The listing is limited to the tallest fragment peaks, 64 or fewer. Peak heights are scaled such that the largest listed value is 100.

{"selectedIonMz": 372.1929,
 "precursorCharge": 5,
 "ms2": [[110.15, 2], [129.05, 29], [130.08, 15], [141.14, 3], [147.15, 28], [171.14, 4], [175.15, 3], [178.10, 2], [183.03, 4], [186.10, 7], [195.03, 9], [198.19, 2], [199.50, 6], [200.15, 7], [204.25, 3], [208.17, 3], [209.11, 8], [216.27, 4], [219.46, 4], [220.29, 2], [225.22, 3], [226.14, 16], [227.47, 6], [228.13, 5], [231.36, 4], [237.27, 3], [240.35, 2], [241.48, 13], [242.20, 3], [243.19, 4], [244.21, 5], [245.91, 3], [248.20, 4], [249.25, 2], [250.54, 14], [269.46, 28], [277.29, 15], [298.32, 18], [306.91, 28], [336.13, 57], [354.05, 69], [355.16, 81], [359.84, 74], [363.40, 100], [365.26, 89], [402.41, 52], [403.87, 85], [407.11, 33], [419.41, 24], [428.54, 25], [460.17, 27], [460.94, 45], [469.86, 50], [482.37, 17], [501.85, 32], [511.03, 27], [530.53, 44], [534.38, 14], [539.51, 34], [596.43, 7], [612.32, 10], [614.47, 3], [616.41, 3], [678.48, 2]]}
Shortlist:
#1 SKEHANIGTIGHVDH[Carbamidomethyl]GK | 55%
#2 SKEHANIGTIGH[Carbamidomethyl]VDHGK | 10%
#3 SKEHANIGTIGHVD[Carbamidomethyl]HGK | 5%
Too few site-determining ions to place the modification firmly.
Neutral mass: 1855.928 Da
What each peak is (first sequence):
H immonium 110.15
y_1-H2O 129.05
y_1 147.15
b_2-H2O 198.19
y_2 204.25
b_2 216.27
b_4++ 241.48
b_5++ 277.29
y_5++ 306.91
y_7++ 403.87
b_8++ 419.41
y_8++ 460.17
b_9++ 469.86
b_4 482.37
y_9++ 511.03
y_10++ 539.51
y_5 612.32

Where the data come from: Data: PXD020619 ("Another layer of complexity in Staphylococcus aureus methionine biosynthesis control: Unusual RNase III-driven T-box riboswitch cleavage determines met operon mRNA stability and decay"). The sample derives from Staphylococcus aureus subsp. aureus str. Newman. Recorded for this sample: strain: Newman; material: cells; medium: chemically defined medium without methionine; treatment: methionine addition after methionine deprivation; dose: 10 mM methionine. Enzyme: trypsin. The fragment scans are low resolution (about ±0.5 m/z).